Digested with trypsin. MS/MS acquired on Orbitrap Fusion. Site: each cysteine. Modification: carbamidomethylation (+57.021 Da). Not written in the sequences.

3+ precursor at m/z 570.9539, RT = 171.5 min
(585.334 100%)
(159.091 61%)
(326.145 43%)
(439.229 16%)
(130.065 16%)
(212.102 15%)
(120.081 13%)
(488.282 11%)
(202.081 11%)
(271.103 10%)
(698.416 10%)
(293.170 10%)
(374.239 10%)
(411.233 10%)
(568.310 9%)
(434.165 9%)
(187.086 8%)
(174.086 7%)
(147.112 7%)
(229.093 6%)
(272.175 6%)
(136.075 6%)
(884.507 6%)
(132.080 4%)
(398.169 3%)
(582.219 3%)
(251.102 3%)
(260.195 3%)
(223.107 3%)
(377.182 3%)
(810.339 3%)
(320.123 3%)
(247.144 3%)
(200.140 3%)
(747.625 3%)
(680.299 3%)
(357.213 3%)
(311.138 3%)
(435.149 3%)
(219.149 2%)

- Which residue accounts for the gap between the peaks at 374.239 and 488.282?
  That is a gap of 114.043, so it matches asparagine (N) (residue mass 114.043).

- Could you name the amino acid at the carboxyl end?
  Lysine (K).

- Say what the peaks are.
  F immonium: 120.081
Y immonium: 136.075
y1: 147.112
W immonium: 159.091
a2: 174.086
b2: 202.081
PN internal: 212.102
FV-CO internal: 219.149
SY-CO internal: 223.107
NN internal: 229.093
FV internal: 247.144
SY internal: 251.102
y2: 260.195
b3-H2O: 271.103
y5++: 293.170
YF internal: 311.138
PNN internal: 326.145
y3-NH3: 357.213
y3: 374.239
SYF internal: 398.169
b4-H2O: 434.165
b4-NH3: 435.149
IPNN internal: 439.229
y4: 488.282
y5-NH3: 568.310
b5-NH3: 582.219
y5: 585.334
b6-H2O: 680.299
y6: 698.416

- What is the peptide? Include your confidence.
  NSSYFVEWIPNNIK [firm]

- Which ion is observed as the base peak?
  The ion observed at m/z 585.334 is y5. It represents the last 5 residues (PNNIK), charge 1+.